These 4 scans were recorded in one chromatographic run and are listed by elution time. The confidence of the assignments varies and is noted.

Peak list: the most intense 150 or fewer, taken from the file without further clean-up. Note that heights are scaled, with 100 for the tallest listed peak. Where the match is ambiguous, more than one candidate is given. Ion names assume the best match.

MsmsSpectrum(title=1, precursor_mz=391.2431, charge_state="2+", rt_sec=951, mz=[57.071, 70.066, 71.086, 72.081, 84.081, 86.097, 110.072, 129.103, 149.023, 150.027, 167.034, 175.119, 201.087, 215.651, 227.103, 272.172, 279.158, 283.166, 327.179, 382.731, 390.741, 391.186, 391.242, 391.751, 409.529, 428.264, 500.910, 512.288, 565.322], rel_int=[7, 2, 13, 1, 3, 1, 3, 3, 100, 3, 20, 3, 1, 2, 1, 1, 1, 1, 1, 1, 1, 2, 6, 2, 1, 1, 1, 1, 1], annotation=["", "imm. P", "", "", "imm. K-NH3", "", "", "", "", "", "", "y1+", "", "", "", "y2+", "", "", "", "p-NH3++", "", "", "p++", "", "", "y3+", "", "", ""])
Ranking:
1) KPGARPR, 60%

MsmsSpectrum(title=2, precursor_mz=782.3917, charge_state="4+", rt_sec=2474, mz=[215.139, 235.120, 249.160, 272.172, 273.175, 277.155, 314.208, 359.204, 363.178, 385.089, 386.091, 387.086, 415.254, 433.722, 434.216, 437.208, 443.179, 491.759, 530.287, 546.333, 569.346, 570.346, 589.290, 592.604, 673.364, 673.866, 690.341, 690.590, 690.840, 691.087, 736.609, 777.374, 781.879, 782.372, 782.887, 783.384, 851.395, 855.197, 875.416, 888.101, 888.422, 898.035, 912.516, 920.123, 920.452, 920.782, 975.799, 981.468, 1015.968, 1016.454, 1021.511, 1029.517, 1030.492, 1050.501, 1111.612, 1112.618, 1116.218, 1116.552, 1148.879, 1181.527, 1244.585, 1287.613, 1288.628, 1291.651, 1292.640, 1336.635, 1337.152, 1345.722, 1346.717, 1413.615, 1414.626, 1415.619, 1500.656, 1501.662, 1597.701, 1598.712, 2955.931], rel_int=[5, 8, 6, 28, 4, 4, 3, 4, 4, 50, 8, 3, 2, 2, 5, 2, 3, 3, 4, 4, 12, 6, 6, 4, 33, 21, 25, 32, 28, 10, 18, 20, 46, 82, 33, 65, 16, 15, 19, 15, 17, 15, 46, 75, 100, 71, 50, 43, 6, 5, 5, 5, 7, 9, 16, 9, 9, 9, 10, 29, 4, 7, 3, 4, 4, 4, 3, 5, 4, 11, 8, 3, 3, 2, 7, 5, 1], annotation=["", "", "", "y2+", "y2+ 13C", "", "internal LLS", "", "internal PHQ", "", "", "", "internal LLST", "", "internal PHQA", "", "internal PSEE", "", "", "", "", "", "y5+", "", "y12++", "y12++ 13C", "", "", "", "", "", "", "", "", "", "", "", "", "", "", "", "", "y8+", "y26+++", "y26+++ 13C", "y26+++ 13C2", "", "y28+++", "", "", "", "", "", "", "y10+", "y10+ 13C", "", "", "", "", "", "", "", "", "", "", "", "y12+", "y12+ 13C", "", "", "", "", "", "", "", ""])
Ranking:
1) LAPSPSEEPRQASGSSAEPHQAPLLSTEPR, 90%
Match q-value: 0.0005
Protein match: LIM domain only 7 (Lmo7, A0AAQ4VMW3)
Protein positions: 819-848

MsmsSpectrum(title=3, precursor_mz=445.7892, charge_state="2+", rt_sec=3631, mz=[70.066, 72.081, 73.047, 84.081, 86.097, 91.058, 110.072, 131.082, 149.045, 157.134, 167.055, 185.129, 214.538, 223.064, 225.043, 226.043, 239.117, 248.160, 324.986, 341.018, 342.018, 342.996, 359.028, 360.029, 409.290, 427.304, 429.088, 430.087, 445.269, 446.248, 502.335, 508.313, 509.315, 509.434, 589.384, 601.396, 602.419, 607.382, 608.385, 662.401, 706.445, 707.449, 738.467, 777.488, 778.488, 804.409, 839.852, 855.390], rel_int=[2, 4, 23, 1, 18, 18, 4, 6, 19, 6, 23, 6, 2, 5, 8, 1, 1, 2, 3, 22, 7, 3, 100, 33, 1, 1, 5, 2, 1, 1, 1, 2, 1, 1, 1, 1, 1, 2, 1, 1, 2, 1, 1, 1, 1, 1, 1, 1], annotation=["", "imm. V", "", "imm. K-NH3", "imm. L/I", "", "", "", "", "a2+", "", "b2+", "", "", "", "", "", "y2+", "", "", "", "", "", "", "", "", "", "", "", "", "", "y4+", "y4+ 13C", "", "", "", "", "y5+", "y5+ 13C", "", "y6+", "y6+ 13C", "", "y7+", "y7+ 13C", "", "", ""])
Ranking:
1) LAVVLFTK, 90%
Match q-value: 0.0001
Protein match: Retinol dehydrogenase 13 (Rdh13, Q8CEE7)
Protein positions: 205-212

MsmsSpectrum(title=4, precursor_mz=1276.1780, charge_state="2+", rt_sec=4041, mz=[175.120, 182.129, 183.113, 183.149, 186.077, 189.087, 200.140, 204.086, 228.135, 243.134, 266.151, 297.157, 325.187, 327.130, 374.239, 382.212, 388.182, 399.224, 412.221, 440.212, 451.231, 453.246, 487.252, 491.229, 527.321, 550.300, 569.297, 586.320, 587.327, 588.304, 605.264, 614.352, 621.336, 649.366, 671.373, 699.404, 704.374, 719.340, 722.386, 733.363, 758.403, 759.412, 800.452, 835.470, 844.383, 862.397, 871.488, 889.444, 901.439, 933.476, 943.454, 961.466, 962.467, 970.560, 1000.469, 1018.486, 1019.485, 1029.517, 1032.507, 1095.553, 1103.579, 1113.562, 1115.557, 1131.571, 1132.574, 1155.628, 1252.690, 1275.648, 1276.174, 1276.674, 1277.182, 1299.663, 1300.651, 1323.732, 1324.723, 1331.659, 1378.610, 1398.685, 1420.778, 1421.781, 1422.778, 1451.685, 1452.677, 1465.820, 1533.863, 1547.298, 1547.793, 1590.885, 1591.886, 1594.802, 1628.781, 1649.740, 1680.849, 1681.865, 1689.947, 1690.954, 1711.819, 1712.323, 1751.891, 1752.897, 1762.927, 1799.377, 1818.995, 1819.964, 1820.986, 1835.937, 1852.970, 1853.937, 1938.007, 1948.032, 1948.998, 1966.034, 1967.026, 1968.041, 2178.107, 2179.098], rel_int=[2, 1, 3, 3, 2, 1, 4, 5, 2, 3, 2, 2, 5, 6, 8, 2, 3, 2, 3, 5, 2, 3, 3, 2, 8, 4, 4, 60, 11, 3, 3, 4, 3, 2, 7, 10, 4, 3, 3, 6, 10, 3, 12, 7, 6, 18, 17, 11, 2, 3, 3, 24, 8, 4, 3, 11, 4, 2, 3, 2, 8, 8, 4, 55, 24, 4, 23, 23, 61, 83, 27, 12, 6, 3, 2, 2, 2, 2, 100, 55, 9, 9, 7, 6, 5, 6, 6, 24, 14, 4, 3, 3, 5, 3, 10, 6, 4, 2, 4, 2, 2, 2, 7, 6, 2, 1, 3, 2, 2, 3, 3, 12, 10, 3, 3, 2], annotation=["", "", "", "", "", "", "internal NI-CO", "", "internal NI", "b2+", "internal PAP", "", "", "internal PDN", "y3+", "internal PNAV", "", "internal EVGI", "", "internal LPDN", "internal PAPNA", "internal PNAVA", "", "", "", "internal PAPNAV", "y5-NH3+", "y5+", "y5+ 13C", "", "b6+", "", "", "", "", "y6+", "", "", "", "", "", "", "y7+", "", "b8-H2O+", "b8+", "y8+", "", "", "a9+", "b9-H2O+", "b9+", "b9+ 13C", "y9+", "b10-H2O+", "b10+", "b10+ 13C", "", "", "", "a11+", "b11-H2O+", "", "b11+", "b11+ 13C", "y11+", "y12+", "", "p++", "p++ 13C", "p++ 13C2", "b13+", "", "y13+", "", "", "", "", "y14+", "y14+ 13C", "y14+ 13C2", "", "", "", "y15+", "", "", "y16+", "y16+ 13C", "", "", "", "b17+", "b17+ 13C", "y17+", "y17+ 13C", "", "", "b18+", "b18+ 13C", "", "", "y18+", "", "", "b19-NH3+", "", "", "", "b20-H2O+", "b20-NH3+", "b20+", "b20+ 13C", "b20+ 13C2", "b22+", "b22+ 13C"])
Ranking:
1) LEMSGSKEVGIPAPNAVATLPDNIK, 99%
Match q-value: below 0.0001
Protein match: Zinc finger protein 609 (Znf609, Q8BZ47)
Protein positions: 49-73

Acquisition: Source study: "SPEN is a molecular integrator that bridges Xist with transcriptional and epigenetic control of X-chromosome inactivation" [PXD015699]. The sample is from Mus musculus. Conditions of this sample: material: nuclear extract; extract: GFP-trap immunoprecipitate. Digestion: trypsin. Which instrument and fragmentation? Q Exactive HF-X and HCD.